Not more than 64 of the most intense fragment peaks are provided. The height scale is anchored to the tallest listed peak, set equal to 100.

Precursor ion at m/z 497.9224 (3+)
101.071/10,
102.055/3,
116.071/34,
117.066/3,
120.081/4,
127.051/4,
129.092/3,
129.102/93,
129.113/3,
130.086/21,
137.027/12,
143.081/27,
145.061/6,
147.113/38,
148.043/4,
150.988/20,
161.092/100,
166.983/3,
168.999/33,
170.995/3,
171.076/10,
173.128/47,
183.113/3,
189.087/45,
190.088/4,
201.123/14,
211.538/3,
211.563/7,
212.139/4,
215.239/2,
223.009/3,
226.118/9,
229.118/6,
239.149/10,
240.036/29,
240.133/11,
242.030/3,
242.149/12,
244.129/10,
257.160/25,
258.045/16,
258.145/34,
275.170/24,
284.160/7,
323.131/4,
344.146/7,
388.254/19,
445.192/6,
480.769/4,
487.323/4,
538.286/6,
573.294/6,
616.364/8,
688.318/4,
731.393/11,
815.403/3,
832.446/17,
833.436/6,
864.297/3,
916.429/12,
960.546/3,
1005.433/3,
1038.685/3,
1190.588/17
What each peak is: 147.113 y1+ +K | 275.170 y2+ +Q | 388.254 y3+ +I | 487.323 y4+ +V | 616.364 y5+ +E | 731.393 y6+ +D | 832.446 y7+ +T | 960.546 y8+ +K | 480.769 y8++ | 538.286 y9++ +D | 1190.588 y10+ +D | 189.087 b2+ +TS | 1005.433 b9+ | 129.102 y1-H2O+ | 130.086 y1-NH3+ | 257.160 y2-H2O+ | 258.145 y2-NH3+ | 815.403 y7-NH3+ | 171.076 b2-H2O+ | 284.160 b3-H2O+ | 161.092 a2+ | 173.128 internal SI-CO | 183.113 internal SI-H2O | 201.123 internal SI | 229.118 internal ID | 242.149 internal IQ | 244.129 internal DK | 344.146 internal IDD | 445.192 internal TDEV | 101.071 Q immonium | 102.055 E immonium | 190.088 b2+ M+1
Sequence: TSIDDKTDEVIQK
Probability: 99%
Intensity explained: 68%
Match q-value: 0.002
Taxon: Bacillus subtilis
Cleavage: one end was not made by the enzyme
Residues whose order the peaks leave open: T1-S2

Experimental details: The sample originates from Bacillus subtilis subsp. subtilis str. 168. Conditions of this sample: strain: 168. The enzyme used for digestion was trypsin. The mass spectrometer used for acquisition was Q Exactive.